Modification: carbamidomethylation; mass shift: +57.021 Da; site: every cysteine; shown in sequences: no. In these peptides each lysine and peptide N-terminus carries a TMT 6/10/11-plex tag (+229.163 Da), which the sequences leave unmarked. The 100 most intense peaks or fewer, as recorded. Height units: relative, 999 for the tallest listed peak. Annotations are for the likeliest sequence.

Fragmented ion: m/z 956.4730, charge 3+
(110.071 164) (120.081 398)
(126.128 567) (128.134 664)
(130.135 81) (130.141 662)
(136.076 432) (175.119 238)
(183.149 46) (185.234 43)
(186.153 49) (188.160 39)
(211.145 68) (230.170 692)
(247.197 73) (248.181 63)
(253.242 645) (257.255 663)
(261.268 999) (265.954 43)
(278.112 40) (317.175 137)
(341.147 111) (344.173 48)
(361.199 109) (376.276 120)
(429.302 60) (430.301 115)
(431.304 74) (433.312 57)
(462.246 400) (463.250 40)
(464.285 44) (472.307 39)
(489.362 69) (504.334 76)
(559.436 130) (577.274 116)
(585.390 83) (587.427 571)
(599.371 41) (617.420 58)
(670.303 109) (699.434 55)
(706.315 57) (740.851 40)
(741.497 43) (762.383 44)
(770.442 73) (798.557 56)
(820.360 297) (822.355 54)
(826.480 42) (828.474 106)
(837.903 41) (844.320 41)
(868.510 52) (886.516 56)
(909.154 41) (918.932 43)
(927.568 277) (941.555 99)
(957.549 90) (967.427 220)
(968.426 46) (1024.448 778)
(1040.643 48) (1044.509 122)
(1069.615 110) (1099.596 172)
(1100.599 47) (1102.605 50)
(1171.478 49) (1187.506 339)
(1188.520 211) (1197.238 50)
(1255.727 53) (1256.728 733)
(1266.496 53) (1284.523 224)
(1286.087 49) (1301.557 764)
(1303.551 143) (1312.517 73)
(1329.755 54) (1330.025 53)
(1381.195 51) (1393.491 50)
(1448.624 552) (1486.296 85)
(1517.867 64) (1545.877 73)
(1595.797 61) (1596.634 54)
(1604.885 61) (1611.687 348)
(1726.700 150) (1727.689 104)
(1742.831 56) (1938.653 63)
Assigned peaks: 120.081 is immonium F, 126.128 is reporter ion, 128.134 is reporter ion, 130.135 is reporter ion, 130.141 is reporter ion, 136.076 is immonium Y, 175.119 is y(1), 230.170 is whole tag, 278.112 is NY internal, 341.147 is PGAD internal, 344.173 is y(2)-17, 361.199 is y(2), 462.246 is y(3), 463.250 is y(3) M+1, 464.285 is b(5)(2+), 559.436 is a(1), 577.274 is y(4), 587.427 is b(1), 706.315 is y(5), 741.497 is b(3), 820.360 is y(6), 927.568 is b(5), 967.427 is y(7), 968.426 is y(7) M+1, 1024.448 is y(8), 1040.643 is b(6), 1187.506 is y(9), 1256.728 is b(8), 1284.523 is y(10)-17, 1301.557 is y(10), 1448.624 is y(11), 1611.687 is y(12), 1726.700 is y(13), 1727.689 is y(13) M+1
First choice: KPGADITDYFNYGFNEDTWR, probability 0.99
Modified residues: only the fixed ones; Elemental formula: C126[13C]8H189N29[15N]2O39; Theoretical neutral mass: 2866.3968 Da; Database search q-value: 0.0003; Protein's organism: Mytilus galloprovincialis; Precursor neutral mass: 2866.397 Da

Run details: Taxonomy: Mytilus galloprovincialis. Conditions of this sample: run type: fraction series; material: gills; mixed conditions: control, solvent control (acetone) and TDCPP 10 µg/L at 7 and 28 days; extract: high pH reversed-phase peptide fraction; fraction: fraction 6. Protease for the digest: trypsin. Spectra from LTQ Orbitrap Elite.